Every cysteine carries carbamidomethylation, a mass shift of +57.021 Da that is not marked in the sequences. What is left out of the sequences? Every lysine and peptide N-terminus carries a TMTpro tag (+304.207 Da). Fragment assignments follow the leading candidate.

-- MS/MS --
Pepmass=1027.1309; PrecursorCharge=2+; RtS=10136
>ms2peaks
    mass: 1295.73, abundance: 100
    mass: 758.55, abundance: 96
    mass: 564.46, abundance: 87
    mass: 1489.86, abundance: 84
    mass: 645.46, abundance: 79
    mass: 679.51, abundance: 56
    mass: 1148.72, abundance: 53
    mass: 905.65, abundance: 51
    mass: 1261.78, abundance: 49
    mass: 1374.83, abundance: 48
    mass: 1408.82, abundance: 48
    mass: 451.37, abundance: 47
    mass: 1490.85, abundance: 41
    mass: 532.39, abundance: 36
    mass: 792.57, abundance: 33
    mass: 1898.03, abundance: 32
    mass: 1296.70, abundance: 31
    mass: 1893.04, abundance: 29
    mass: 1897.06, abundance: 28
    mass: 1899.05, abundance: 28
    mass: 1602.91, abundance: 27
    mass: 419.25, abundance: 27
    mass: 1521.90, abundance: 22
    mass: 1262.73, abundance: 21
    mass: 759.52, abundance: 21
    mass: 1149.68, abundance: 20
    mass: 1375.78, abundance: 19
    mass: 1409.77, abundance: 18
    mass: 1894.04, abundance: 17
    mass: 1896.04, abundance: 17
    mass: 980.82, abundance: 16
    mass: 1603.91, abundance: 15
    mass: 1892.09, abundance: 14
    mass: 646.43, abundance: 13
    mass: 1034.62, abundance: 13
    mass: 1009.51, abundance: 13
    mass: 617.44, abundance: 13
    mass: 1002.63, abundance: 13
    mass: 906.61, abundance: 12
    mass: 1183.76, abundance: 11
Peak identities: y1 +K (451.37), y2 +L (564.46), y3 +D (679.51), y4 +I (792.57), y7 +ENL (1148.72), y8 +F (1295.73), y9 +I (1408.82), y10 +L (1521.90), b1 +N (419.25), b2 +L (532.39), b3 +L (645.46), b4 +I (758.55), b6 +FE (1034.62), b8 +NL (1261.78), b9 +I (1374.83), b10 +D (1489.86), b11 +L (1602.91), y6-NH3 (1002.63), a3 (617.44), y5 or b5 (905.65), b3 13C (646.43), b4 13C (759.52), y7 13C (1149.68), b8 13C (1262.73), y8 13C (1296.70), b9 13C (1375.78), y9 13C (1409.77), b10 13C (1490.85), b11 13C (1603.91)
Top hit: NLLIFENLIDLK, near certain, 99%
Modified residues: only the fixed ones; Formula: C84[13C]14H163N17[15N]4O25; Precursor error: -0.4 ppm; Cleavages seen: 10 of 11; Source protein: DNA-dependent protein kinase catalytic subunit (PRKDC, P78527); Organism: Homo sapiens; Neutral mass: 2052.247 Da; Residues the ladder does not order: N7-L8

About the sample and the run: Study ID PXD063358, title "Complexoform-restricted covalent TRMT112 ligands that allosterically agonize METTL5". Source organism: Homo sapiens. Sample details: strain: Ramos; material: cells; extract: streptavidin enrichment of probe-labelled proteins (protein-directed ABPP); method: TMT multiplex, MS3, Orbitrap; multiplexed conditions: DMSO or competitors FWG-1A, FWG-1B, FWG-2A, FWG-2B (50 µM, 3 h) followed by alkyne probes FWG-3A, FWG-3B, FWG-4A, FWG-4B (10 µM, 1 h); fraction: 10. Enzyme used for proteolysis: trypsin. Spectra were acquired by CID fragmentation. The fragment scans are low resolution (about ±0.5 m/z).